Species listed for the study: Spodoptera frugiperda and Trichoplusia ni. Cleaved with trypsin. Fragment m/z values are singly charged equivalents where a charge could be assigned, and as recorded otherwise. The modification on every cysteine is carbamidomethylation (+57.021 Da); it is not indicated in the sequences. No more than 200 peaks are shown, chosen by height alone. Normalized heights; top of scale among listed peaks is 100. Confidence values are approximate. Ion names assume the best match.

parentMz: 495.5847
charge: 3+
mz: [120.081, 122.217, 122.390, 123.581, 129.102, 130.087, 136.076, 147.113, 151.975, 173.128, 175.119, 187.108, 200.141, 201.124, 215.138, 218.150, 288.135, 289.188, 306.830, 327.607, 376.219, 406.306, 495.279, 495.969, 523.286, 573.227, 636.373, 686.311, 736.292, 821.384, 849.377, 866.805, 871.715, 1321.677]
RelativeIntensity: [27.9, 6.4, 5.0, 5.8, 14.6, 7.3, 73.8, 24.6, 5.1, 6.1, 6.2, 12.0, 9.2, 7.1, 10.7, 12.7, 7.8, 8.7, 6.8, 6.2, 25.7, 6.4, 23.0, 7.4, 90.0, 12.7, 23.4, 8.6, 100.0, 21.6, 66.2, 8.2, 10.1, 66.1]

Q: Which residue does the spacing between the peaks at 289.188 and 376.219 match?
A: A difference of 87.031 is observed; it matches serine (S), residue mass 87.032.

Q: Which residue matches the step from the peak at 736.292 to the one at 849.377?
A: Observed difference: 113.085. Matching residue: leucine or isoleucine (L/I). Residue mass: 113.084.

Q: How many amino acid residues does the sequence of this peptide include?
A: 13 residues long.

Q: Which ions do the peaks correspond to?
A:
y1 +K 147.113
y2 +A 218.150
y3 +A 289.188
y4 +S 376.219
y5 +F 523.286
y6 +L 636.373
y12 1321.677
b6 736.292
b7 +L 849.377
y1-H2O 129.102
y1-NH3 130.087
y2-H2O 200.141
y2-NH3 201.124
a7 821.384
imm F 120.081
imm Y 136.076

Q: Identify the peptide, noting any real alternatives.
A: {"YN(deam)REGDLLFSAAK": "probable, 90%"}

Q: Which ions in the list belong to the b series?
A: b6 and b7.

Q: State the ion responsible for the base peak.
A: m/z 736.292 represents b6, namely the first 6 residues (YNREGD), charge 1+.

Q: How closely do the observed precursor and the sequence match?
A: Calculated m/z 495.5842 implies an error of +1.1 ppm.

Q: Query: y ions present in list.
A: y1, y2, y3, y4, y5, y6 and y12.